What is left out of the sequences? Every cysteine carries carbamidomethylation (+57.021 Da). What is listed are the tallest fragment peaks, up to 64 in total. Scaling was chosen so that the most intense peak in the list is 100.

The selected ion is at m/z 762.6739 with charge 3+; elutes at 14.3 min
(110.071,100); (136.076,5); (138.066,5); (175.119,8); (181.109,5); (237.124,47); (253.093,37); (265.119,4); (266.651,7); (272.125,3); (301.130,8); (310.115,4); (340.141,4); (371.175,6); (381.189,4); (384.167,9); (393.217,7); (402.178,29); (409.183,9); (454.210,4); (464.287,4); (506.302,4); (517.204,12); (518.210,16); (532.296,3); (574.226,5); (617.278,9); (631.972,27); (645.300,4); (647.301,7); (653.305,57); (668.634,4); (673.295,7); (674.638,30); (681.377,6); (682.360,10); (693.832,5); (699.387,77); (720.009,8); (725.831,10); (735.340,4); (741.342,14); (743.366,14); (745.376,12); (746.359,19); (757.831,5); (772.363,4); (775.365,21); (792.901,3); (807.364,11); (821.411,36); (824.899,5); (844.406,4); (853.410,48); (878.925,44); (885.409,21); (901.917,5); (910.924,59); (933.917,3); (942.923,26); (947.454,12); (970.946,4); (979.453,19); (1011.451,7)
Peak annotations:
175.119,y1
532.296,y4
266.651,y4++
757.831,y12++
807.364,y13++
885.409,y15++
942.923,y16++
1011.451,y17++
674.638,y17+++
265.119,b2
402.178,b3
517.204,b4
574.226,b5
673.295,b6
772.363,b7
725.831,y12-CH4SO++
775.365,y13-CH4SO++
853.410,y15-CH4SO++
910.924,y16-CH4SO++
933.917,y16-H2O++
979.453,y17-CH4SO++
384.167,b3-H2O
237.124,a2
645.300,a6
741.342,parent-CH4SO+++
272.125,internal DGV
310.115,internal HDG
409.183,internal HDGV
110.071,imm. H
136.076,imm. Y
Plausible peptides:
1. TYHDGVVTINM(+15.99)M(+15.99)CAESNRR - probable
Precursor error: +0.5 ppm
Share of listed intensity explained: 53%
Cleavages seen: 8 of 18
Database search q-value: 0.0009
Source protein: Complement factor D (Cfd, P03953)
Protein positions: 184-202
Order taken from the database: T1-Y2, T8-E15, S16-R18

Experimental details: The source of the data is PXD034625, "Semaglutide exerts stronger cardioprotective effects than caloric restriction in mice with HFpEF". Species sampled: Mus musculus. Aged female mice were fed a high-fat diet with angiotensin II infusion to model HFpEF, then treated with semaglutide, vehicle or pair feeding, and compared with chow controls. Left ventricle and plasma proteomes were measured. Digestion of the proteins employed trypsin. The data were collected using HCD fragmentation.